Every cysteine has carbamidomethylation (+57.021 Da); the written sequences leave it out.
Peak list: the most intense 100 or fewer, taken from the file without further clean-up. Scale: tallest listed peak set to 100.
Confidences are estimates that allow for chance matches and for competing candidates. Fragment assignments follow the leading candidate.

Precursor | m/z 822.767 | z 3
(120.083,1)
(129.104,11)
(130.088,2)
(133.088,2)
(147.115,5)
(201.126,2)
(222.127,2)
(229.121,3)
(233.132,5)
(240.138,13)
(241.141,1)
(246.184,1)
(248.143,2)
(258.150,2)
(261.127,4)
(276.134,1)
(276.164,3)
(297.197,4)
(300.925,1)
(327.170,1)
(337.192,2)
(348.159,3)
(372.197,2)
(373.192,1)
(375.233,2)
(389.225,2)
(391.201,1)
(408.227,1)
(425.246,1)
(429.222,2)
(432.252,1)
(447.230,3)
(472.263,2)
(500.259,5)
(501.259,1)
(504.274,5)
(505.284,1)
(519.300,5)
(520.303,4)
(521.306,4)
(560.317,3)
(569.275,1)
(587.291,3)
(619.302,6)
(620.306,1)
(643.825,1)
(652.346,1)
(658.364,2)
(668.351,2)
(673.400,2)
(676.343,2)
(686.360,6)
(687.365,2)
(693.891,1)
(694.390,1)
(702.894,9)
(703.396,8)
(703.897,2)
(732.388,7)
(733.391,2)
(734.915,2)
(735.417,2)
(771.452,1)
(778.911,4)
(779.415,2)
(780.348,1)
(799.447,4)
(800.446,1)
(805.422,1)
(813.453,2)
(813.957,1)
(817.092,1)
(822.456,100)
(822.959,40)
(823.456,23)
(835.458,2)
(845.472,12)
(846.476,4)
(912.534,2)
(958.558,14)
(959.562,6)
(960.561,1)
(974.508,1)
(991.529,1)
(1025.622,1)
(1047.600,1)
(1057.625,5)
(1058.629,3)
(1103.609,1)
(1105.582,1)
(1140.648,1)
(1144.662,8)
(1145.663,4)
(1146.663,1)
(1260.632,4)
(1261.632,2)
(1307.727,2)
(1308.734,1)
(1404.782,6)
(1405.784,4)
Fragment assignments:
147.115,y1
246.184,y2
375.233,y3
432.252,y4
991.529,y9
1260.632,y12
778.911,y15²⁺
835.458,y16²⁺
276.134,b2
389.225,b3
129.104,y1-H2O
130.088,y1-NH3
686.360,y13-NH3²⁺
372.197,b3-NH3
780.348,b6-NH3
248.143,a2
817.092,precursor-NH3³⁺
120.083,imm F
779.415,y15²⁺ iso1
1261.632,y12 iso1
Peptide call: QFLMNYLPAKPGN(+0.98)MVTIDGEVK [80%]
Measured neutral mass: 2465.279 Da

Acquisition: The sample: material: bacterial cells; medium: meat simulation medium; time: exponential growth phase. Proteins were subjected to digestion with trypsin. Mass spectrometer Q Exactive HF-X, fragmentation HCD.